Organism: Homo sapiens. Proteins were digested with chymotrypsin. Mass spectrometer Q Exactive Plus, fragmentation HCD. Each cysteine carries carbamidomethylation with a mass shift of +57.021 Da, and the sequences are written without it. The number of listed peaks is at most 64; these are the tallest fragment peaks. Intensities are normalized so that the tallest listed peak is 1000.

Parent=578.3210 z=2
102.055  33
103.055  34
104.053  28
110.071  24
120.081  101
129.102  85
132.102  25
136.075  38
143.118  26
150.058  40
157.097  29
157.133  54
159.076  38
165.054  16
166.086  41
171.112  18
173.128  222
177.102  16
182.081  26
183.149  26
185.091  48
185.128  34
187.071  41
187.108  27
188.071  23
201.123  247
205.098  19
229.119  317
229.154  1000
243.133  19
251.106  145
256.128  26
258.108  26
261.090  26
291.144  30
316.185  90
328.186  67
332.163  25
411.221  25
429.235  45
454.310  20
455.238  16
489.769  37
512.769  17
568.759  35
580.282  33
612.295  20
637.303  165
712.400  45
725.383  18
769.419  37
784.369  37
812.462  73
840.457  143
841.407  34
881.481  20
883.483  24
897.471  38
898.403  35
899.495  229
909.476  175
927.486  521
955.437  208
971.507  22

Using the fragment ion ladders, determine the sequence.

The precursor at m/z 578.3210, charge 2+, has a neutral mass of 1154.627 Da.

y ladder from the C-terminus, baseline water + proton = 19.018:
y1 132.102: +113.084 = L/I
y2 229.154: +97.052 = P
y3 316.185: +87.031 = S
y(n) 971.507: +655.322 = an unresolved gap
How far from the last y ion to MH+? 184.13 = a gap, perhaps A + L/I

Stepping through the b ions from the N-terminus, beginning from a proton (1.007):
b2 185.128: +184.121 = a gap, perhaps A + L/I
b4 454.310: +269.182 = a gap, perhaps L/I + R
b6 712.400: +258.090 = maybe E + E
b7 769.419: +57.019 = G
b8 840.457: +71.038 = A
b9 927.486: +87.029 = S
Delta (MH+ - H2O - last b): 210.14 = a gap, perhaps L/I + P

Combined: [gap 184.121][gap 269.182][gap 258.090]GASPL. These steps give only the mass of each gap. I and L are not distinguished.

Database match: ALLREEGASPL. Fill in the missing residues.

184.121 Da is AL, whose residues add up to 184.121.
269.182 Da is LR, whose residues add up to 269.185.
258.090 Da is EE, whose residues add up to 258.085.
The peptide's calculated mass is 1154.630 Da.

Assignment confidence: confident, 99%
What each peak is:
y2 229.154
b9 927.486
a9 899.495
b9-H2O 909.476
b8 840.457
y3 316.185
a8 812.462
a2 157.133
int(SP) 185.091
b6 712.400
int(EG) 187.071
int(AS) 159.076
b7 769.419
b2 185.128
y8-NH3 841.407
immonium E 102.055
int(SP-CO) 157.097
int(ASP) 256.128
int(EGA) 258.108
y1 132.102
y9 971.507
b4 454.310
b10²⁺ 512.769
b9-H2O²⁺ 455.238